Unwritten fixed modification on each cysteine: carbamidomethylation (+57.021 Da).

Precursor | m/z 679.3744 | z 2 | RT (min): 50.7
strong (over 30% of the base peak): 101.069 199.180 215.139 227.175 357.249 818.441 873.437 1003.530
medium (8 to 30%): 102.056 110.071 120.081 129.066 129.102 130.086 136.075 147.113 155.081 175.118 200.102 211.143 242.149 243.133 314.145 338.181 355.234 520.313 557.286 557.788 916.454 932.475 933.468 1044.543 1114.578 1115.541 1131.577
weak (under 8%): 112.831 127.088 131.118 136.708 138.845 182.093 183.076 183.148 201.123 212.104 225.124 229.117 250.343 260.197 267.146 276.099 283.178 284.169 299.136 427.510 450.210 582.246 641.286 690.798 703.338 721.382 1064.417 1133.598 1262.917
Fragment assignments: Imm-Q (101.07), y1-H2O (129.10), y1-NH3 (130.09), Imm-Y (136.08), y1 (147.11), internal-PI-CO (183.15), a2 (199.18), internal-QA (200.10), internal-PI (211.14), internal-NP (212.10), b2 (227.18), internal-IQ (242.15), y2 (260.20), internal-NPS (299.14), internal-QAN (314.15), b3 (355.23), y3 (357.25), y4 (520.31), y10-H2O^2 (557.29), y6 (721.38), y7 (818.44), y8 (932.48), y9 (1003.53), y10 (1131.58)
Candidates, best first: {"LIQANPSNYPIK": "99%"}
Chemical formula: C62H100N16O18
Theoretical neutral mass: 1356.7402 Da
Precursor error: -4.3 ppm
Share of listed intensity explained: 61%
Neutral mass: 1356.734 Da
Residues whose order the peaks leave open: S7-N8

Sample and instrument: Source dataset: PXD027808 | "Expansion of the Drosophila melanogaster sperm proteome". This sample is of Drosophila melanogaster origin. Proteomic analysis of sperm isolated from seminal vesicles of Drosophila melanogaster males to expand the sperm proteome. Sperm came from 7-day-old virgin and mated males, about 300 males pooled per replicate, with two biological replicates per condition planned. Sample conditions: strain: w1118; material: sperm from seminal vesicles; time: 7 days old; medium: cornmeal medium. Proteins were subjected to digestion with trypsin. The mass spectrometer was Q Exactive.